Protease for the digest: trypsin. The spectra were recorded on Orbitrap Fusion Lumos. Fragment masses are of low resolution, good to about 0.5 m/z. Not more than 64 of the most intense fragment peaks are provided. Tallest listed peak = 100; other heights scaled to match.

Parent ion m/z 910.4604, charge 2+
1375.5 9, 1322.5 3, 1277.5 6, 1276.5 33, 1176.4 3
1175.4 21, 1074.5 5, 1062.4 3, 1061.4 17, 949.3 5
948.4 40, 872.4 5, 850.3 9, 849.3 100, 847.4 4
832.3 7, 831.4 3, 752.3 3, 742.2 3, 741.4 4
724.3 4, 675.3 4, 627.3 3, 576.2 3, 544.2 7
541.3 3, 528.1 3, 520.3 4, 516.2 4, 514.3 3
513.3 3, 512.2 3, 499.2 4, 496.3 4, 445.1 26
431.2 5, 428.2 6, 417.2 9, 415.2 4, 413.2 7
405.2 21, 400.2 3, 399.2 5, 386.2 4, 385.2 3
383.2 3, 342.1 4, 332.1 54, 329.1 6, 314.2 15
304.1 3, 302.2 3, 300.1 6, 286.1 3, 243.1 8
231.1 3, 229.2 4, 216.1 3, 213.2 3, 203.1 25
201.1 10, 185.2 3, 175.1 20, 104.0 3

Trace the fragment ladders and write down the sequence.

Charge 2+ and m/z 910.4604 put the neutral mass of the precursor at 1818.906 Da.

Here is the y series, read from the C-terminus and starting from water plus a proton (19.018):
y1 175.1: +156.1 = R
y3 405.2: +230.1 = maybe D + D, or E + T, or M + V; order not shown
y4 520.3: +115.1 = D
y6 752.3: +232.0 = maybe M + T; order not shown
y7 849.3: +97.0 = P
y8 948.4: +99.1 = V
y9 1061.4: +113.0 = L/I
y10 1175.4: +114.0 = N
y11 1276.5: +101.1 = T
y12 1375.5: +99.0 = V
From the last y ion to the intact peptide (MH+): 444.4 = a gap that this step does not resolve

In the b series, reading runs from the N-terminus and begins at a proton (1.007):
b2 203.1: +202.1 = maybe A + M, or D + S, or T + T; order not shown
b3 332.1: +129.0 = E
b4 445.1: +113.0 = L/I
b5 544.2: +99.1 = V
b? 872.4: +328.2 = a gap that this step does not resolve

Partial sequence: [gap 202.1]ELVTNLVP[gap 232.0]D[gap 230.1]R. Any L could be I.

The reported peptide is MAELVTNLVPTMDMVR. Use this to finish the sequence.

202.1 Da is MA, whose residues add up to 202.078.
232.0 Da is TM, whose residues add up to 232.088.
230.1 Da is MV, whose residues add up to 230.109.
Its calculated mass is 1818.904 Da, and the precursor gives 1818.906.

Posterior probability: 0.99
Peak annotations: 175.1 is y1 | 203.1 is b2 | 304.1 is a3 | 314.2 is b3-H2O | 332.1 is b3 | 405.2 is y3 | 417.2 is a4 | 445.1 is b4 | 516.2 is a5 | 520.3 is y4 | 544.2 is b5 | 627.3 is b6-H2O | 741.4 is b7-H2O | 752.3 is y6 | 831.4 is y7-H2O | 832.3 is y7-NH3 | 849.3 is y7 | 850.3 is y7 iso1 | 872.4 is b8 | 948.4 is y8 | 949.3 is y8 iso1 | 1061.4 is y9 | 1062.4 is y9 iso1 | 1175.4 is y10 | 1176.4 is y10 iso1 | 1276.5 is y11 | 1277.5 is y11 iso1 | 1375.5 is y12